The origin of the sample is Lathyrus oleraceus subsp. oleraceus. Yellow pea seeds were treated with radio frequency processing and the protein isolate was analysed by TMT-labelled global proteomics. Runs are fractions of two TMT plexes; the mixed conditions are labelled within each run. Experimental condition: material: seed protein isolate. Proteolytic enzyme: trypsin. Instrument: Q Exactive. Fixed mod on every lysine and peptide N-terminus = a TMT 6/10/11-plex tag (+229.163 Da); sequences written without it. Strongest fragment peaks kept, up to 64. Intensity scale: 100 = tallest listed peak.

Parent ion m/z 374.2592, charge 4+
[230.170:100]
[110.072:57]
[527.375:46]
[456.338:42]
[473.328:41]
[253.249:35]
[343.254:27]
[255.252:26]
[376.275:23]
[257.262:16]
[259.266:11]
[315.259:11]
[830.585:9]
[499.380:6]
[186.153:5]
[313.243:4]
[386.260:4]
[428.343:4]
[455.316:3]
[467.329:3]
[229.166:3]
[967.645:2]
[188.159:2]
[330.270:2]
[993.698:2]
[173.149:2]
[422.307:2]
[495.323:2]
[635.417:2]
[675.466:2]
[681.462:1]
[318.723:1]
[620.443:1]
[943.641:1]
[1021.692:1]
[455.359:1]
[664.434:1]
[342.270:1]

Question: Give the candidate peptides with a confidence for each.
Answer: LLAHKPK
Est. probability: 0.98

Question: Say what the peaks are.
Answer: y1 at 376.275, y2 at 473.328, y3 at 830.585, y4 at 967.645, b1 at 343.254, b2 at 456.338, b3 at 527.375, b4 at 664.434, b5 at 1021.692, y2-18 at 455.316, a1 at 315.259, a2 at 428.343, a3 at 499.380, a5 at 993.698, int. HK-28 at 467.329, int. HK at 495.323, imm. H at 110.072, cleaved tag at 230.170

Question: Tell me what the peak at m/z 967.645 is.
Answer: That peak, m/z 967.645, is y4: the last 4 residues (HKPK), charge 1+.